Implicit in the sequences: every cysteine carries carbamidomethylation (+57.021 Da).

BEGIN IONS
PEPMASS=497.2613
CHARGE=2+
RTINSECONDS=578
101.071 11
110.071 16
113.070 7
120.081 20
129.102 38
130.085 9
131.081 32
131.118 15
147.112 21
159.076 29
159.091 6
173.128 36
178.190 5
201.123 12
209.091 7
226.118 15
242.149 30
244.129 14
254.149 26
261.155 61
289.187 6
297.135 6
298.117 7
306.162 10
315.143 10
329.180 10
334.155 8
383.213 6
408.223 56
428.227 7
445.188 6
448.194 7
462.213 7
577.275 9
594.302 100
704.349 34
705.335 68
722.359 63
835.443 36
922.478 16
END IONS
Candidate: ASLQWFNK (0.99)
Mods: none; Monoisotopic mass: 992.5080 Da; Matched intensity: 85%; Measured neutral mass: 992.508 Da
Fragment ions: 101.071 immonium Q, 120.081 immonium F, 129.102 y1-H2O, 130.085 y1-NH3, 131.081 a2, 147.112 y1, 159.076 b2, 159.091 immonium W, 173.128 int(SL-CO), 201.123 int(SL), 242.149 int(LQ), 244.129 y2-NH3, 254.149 b3-H2O, 261.155 y2, 306.162 int(WF-CO), 315.143 int(QW), 329.180 int(SLQ), 334.155 int(WF), 408.223 y3, 428.227 int(LQW), 448.194 int(WFN), 462.213 int(QWF), 577.275 y4-NH3, 594.302 y4, 705.335 y5-NH3, 722.359 y5, 835.443 y6, 922.478 y7

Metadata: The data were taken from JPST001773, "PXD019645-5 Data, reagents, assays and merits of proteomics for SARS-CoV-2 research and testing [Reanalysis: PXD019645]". Digest: trypsin. MS/MS acquired on Orbitrap Fusion Lumos.